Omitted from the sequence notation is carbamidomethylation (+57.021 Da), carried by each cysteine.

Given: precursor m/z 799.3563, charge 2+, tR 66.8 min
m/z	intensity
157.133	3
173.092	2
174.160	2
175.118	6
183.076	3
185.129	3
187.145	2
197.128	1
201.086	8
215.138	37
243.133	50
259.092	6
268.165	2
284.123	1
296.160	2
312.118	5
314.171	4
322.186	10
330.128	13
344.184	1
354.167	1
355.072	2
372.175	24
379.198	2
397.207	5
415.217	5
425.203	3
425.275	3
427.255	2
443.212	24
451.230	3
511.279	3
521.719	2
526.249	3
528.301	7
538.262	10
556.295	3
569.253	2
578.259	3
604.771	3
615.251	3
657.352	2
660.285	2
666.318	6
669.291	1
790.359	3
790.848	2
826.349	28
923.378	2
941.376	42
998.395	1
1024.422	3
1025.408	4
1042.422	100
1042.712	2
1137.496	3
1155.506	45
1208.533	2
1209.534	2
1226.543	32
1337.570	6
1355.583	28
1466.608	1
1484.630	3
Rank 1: LEEALTDCQSEFR
Confidence: firm, 99%
Modified residues: only the fixed ones
Molecular formula: C66H104N18O26S
Theoretical neutral mass: 1596.7090 Da
Precursor error: -6.8 ppm
Bond coverage: 12 of 12
Protein match: Glutathione S-transferase omega (Gsto1, A0A9J7FQF3)
Peak labels:
  175.118 y1
  322.186 y2
  451.230 y3
  538.262 y4
  666.318 y5
  826.349 y6
  941.376 y7
  1042.422 y8
  521.719 y8 2+
  1155.506 y9
  578.259 y9 2+
  1226.543 y10
  1355.583 y11
  1484.630 y12
  243.133 b2
  372.175 b3
  443.212 b4
  556.295 b5
  1137.496 y9-H2O
  569.253 y9-H2O 2+
  1208.533 y10-H2O
  604.771 y10-H2O 2+
  1337.570 y11-H2O
  669.291 y11-H2O 2+
  1466.608 y12-H2O
  354.167 b3-H2O
  425.203 b4-H2O
  215.138 a2
  344.184 a3
  415.217 a4
  528.301 a5
  790.359 precursor-H2O 2+
  790.848 precursor-NH3 2+
  157.133 int AL-CO
  173.092 int EA-CO
  183.076 int EA-H2O
  185.129 int AL
  201.086 int EA
  259.092 int EE
  296.160 int EAL-H2O
  312.118 int EEA-H2O
  314.171 int EAL
  330.128 int EEA
  1209.534 y10-H2O isotope

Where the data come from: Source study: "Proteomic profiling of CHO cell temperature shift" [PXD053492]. Sampled organism(s): Cricetulus griseus. Sample details: strain: CHO-K1 (monoclonal antibody producing); material: cells; medium: SFM-II; treatment: temperature shift to 31 °C. For digestion, trypsin was used. Fragmentation by HCD; spectra measured on Orbitrap Eclipse.